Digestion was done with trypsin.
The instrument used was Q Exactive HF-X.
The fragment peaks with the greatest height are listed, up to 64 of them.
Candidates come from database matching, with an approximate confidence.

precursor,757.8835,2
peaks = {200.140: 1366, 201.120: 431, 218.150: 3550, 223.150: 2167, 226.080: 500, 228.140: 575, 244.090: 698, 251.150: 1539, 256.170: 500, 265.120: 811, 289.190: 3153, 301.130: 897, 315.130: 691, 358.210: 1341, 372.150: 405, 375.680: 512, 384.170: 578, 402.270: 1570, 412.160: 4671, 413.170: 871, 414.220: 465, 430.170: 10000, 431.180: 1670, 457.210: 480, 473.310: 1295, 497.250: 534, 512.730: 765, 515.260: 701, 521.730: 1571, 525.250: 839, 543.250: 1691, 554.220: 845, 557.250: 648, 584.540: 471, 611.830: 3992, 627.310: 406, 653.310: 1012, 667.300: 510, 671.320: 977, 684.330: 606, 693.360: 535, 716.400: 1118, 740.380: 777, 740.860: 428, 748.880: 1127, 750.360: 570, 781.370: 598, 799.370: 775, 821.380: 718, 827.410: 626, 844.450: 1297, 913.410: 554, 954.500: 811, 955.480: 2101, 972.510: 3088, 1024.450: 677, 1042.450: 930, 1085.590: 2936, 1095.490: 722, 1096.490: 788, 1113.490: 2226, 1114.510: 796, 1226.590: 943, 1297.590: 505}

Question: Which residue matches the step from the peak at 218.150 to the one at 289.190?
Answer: The step is 71.040; alanine (A) has residue mass 71.037 and matches it.

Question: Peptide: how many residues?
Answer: Number of residues: 13.

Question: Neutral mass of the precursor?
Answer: The m/z less the proton mass (1.00728), all multiplied by 2, is 1513.752 Da.

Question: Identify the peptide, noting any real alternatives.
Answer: EYHIQQNEALAAK
Chance of being right: 99%

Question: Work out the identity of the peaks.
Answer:
218.150 y2
289.190 y3
402.270 y4
473.310 y5
716.400 y7
844.450 y8
972.510 y9
1085.590 y10
611.830 y11(2+)
693.360 y12(2+)
430.170 b3
543.250 b4
671.320 b5
799.370 b6
913.410 b7
457.210 b7(2+)
1042.450 b8
521.730 b8(2+)
1113.490 b9
557.250 b9(2+)
1226.590 b10
200.140 y2-18
201.120 y2-17
827.410 y8-17
414.220 y8-17(2+)
954.500 y9-18
955.480 y9-17
412.160 b3-18
525.250 b4-18
653.310 b5-18
781.370 b6-18
1024.450 b8-18
512.730 b8-18(2+)
1095.490 b9-18
265.120 a2
515.260 a4
748.880 p-18(2+)
226.080 int. NE-18
244.090 int. NE
251.150 int. HI
301.130 int. YH
315.130 int. NEA
372.150 int. QNE
1096.490 b9-18 iso1